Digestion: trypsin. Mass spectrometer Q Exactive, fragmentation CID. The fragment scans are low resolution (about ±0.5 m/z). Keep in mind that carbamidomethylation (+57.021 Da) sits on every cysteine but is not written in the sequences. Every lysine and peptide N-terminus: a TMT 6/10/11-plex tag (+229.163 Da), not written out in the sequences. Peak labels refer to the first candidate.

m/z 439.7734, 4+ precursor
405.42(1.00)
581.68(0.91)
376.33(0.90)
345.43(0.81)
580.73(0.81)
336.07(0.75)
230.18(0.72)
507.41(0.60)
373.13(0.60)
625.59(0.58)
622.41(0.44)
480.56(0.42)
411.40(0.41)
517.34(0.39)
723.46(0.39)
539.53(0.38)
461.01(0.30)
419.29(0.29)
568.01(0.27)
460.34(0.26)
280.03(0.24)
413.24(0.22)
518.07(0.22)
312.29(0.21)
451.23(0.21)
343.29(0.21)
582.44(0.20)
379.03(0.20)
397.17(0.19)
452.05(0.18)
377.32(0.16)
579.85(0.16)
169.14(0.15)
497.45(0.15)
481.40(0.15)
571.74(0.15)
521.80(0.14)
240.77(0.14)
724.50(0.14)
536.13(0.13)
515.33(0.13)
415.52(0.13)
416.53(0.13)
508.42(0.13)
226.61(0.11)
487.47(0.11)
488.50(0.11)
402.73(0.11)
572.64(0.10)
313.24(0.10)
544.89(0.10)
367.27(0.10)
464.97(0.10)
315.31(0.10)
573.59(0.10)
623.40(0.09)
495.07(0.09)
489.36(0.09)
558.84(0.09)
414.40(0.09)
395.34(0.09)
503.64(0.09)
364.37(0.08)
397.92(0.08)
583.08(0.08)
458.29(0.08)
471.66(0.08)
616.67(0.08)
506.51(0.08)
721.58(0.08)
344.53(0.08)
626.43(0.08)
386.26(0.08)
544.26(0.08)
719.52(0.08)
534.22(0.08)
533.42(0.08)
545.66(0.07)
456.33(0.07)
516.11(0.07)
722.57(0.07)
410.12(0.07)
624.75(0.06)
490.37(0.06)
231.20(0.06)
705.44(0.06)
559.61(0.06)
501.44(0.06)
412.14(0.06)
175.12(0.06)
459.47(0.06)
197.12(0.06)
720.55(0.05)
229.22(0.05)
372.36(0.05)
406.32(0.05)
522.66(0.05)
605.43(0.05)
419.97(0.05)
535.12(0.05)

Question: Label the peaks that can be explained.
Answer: y1 +K (376.33); y2 +M (507.41); y3 +D (622.41); y4 +T (723.46); y6^2+ +PV (460.34); b1 +L (343.29); b2^2+ +H (240.77); b5^2+ +KPV (517.34); b5^3+ (345.43); b6^2+ +T (568.01); b7^2+ +D (625.59); y4-H2O (705.44); a1 (315.31); y1 isotope (377.32); y2 isotope (508.42); y3 isotope (623.40); y4 isotope (724.50)

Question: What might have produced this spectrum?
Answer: LHKPVTDMK
Est. probability: 99%

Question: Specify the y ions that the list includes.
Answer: y1, y2, y3, y4 and y6.

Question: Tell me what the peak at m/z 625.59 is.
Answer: The ion b7^2+ gives the peak at m/z 625.59; it corresponds to the first 7 residues (LHKPVTD), charge 2+.